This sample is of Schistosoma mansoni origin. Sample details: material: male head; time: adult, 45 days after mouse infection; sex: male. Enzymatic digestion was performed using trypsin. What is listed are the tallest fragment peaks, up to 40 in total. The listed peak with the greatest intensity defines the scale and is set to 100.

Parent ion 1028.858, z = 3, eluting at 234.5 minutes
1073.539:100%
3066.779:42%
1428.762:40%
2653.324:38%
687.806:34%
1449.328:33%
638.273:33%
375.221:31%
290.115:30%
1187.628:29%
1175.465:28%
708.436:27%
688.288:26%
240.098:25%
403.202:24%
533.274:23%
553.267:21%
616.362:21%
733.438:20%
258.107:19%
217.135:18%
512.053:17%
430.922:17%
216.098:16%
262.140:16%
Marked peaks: 262.140 = y2 +DK; 375.221 = y3 +L; 616.362 = y5 +QL; 1073.539 = y9; 216.098 = b2 +SQ; 688.288 = b6
First choice: SQDDEIGDGTTGVVVLAGALLEQAEQLLDK, probability 0.60